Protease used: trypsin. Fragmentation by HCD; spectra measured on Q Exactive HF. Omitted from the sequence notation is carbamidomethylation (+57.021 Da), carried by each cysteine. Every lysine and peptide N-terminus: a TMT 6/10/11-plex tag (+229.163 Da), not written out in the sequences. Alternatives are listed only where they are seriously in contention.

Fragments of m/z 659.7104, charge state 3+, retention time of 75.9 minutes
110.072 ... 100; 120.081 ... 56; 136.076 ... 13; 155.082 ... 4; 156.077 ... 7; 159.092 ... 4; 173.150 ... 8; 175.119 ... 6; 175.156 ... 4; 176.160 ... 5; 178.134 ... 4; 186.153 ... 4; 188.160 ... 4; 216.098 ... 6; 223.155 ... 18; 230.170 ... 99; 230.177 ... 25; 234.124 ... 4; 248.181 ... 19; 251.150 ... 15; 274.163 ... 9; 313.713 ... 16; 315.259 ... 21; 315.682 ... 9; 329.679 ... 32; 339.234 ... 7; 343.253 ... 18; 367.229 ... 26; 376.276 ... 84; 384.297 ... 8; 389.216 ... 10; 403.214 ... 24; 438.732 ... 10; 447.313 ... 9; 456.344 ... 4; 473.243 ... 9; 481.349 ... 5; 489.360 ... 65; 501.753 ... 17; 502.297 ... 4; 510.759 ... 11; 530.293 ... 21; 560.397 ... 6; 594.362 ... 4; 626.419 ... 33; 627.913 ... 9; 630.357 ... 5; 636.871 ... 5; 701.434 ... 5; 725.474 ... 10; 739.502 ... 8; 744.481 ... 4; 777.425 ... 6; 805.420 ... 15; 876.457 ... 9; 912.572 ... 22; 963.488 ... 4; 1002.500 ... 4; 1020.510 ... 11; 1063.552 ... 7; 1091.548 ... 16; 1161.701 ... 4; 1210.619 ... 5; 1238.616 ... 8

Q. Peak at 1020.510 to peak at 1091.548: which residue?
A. The residue mass of alanine (A) is 71.037, which matches the gap of 71.038.

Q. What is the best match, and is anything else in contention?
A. HYQFASGAFLHIK [99%]

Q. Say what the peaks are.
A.
immonium H 110.072
immonium F 120.081
immonium Y 136.076
int(ASG) 216.098
int(LH-CO) 223.155
tag ion 230.170
int(LH) 251.150
y3^2 313.713
b3^2 329.679
a1 339.234
b1 367.229
y1 376.276
int(GAFL) 389.216
b4^2 403.214
b5^2 438.732
b6-H2O^2 473.243
y2 489.360
b7-H2O^2 501.753
a2 502.297
b7^2 510.759
b2 530.293
y3 626.419
a3 630.357
y4 739.502
a4 777.425
b4 805.420
b5 876.457
b6 963.488
b7-H2O 1002.500
b7 1020.510
a8 1063.552
b8 1091.548
a9 1210.619
b9 1238.616

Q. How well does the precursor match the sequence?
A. Error +2.8 ppm vs. calculated m/z 659.7085.

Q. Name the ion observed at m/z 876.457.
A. m/z 876.457 is labelled b5, which refers to the first 5 residues (HYQFA), charge 1+.